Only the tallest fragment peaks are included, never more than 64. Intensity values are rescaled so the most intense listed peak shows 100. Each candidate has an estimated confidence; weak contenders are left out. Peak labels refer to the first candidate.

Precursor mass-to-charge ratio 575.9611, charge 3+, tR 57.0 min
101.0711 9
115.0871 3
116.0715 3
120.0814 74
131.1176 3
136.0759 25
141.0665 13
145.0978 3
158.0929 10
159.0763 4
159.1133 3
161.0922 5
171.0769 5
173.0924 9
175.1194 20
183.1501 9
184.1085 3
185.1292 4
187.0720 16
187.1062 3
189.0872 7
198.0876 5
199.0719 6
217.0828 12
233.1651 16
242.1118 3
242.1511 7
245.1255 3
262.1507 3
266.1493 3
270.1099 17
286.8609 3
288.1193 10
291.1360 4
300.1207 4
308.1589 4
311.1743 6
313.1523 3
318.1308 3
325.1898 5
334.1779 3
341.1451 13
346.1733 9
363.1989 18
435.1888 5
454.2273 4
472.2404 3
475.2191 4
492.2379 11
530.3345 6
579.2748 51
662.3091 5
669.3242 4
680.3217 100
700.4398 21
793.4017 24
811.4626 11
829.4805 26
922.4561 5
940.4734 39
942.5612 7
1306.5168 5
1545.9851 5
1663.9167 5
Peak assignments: 101.07 imm(Q); 120.08 imm(F); 145.10 int TA-CO; 158.09 y1-NH3+; 159.08 a2+; 159.11 int SV-CO; 161.09 int TS-CO; 171.08 int TS-H2O; 173.09 int TA; 175.12 y1+; 185.13 int AL; 187.07 b2+; 187.11 int SV; 189.09 int TS; 199.07 int DT-H2O; 217.08 int DT; 242.15 int LQ; 245.13 y2-NH3+; 262.15 y2+; 270.11 b3-H2O+; 288.12 b3+; 300.12 int TSE-H2O; 318.13 int TSE; 334.18 int SVF; 341.15 b4-H2O+; 346.17 y3-NH3+; 363.20 y3+; 454.23 b5-H2O+; 472.24 b5+; 475.22 y4-NH3+; 492.24 y4+; 579.27 y5+; 662.31 y6-H2O+; 669.32 b7-H2O+; 680.32 y6+; 793.40 y7+; 922.46 y8-H2O+; 940.47 y8+
Plausible peptides: {"ADTALQSVFITSETSR": 0.99}
Intensity explained: 72%
Bond coverage: 11 of 15
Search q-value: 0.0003
Residues whose order the peaks leave open: A1-D2, A4-L5, Q6-V8

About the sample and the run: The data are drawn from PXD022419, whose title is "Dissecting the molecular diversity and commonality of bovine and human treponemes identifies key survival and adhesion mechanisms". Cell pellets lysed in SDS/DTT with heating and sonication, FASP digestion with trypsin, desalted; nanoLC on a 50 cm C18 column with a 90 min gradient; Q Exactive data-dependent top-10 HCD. The protein sample was treated with trypsin for digestion. The instrument was Q Exactive.